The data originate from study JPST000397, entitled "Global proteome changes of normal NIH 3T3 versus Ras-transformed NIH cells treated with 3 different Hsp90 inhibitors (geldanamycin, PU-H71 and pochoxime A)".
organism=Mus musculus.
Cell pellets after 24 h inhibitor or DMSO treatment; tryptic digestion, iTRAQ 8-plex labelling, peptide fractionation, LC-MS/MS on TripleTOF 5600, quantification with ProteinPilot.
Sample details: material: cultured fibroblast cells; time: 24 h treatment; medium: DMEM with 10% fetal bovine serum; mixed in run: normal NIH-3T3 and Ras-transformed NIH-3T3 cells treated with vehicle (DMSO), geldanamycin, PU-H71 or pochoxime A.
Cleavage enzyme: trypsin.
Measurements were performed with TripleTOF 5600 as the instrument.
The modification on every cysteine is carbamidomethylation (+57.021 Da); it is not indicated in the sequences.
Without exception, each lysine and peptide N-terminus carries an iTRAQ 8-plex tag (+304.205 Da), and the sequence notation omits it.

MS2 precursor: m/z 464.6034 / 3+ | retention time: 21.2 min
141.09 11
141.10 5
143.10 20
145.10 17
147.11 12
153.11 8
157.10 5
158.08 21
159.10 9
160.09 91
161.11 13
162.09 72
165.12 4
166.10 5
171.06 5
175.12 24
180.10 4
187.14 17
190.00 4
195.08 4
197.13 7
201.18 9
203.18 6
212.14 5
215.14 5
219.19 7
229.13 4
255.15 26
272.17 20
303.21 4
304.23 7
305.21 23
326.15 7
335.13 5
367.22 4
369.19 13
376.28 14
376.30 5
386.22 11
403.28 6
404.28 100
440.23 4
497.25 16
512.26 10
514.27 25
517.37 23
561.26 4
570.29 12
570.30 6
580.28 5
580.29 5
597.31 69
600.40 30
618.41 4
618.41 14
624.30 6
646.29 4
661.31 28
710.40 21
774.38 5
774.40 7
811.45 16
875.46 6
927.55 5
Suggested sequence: VITIM(ox)QNPR
Reliability: 0.99
PTMs: oxidation on M5; Formula: C53[13C]7H106N17[15N]O17S; Theoretical neutral mass: 1390.7909 Da; Share of listed intensity explained: 50%; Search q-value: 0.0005; Neutral mass: 1390.788 Da; Order not shown by the fragments: none
Fragment annotation: 175.12 y1; 255.15 y2-NH3; 272.17 y2; 305.21 whole tag; 369.19 y3-NH3; 376.28 a1; 386.22 y3; 404.28 b1; 497.25 y4-NH3; 514.27 y4; 517.37 b2; 597.31 y5-CH4SO; 600.40 b3-H2O; 618.41 b3; 661.31 y5; 710.40 y6-CH4SO; 774.38 y6; 811.45 y7-CH4SO; 875.46 y7